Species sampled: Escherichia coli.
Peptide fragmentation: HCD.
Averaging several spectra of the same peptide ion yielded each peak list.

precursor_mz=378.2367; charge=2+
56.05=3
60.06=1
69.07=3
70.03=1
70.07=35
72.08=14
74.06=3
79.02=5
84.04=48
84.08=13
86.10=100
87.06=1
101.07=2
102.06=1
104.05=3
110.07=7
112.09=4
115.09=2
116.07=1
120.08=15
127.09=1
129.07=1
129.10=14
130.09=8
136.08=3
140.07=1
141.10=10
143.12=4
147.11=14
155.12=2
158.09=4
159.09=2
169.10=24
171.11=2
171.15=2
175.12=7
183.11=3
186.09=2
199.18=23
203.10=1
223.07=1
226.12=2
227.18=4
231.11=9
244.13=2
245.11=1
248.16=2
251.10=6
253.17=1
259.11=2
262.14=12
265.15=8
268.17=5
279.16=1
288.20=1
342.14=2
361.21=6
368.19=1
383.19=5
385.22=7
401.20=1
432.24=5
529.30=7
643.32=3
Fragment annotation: 70.07 immonium P; 72.08 immonium V; 84.08 immonium K-NH3; 86.10 immonium L/I; 129.10 y1-H2O; 130.09 y1-NH3; 141.10 int PA-CO; 143.12 int AV-CO; 147.11 y1; 169.10 int PA; 171.11 int AV; 199.18 a2; 227.18 b2; 244.13 y2-H2O; 245.11 y2-NH3; 262.14 y2; 265.15 y5^2; 268.17 int PAV; 361.21 y3; 383.19 int PAVD; 432.24 y4; 529.30 y5
Best hit: ILPAVDK, 0.99
Modifications: none
Intensity explained: 65%
Bond coverage: 5 of 6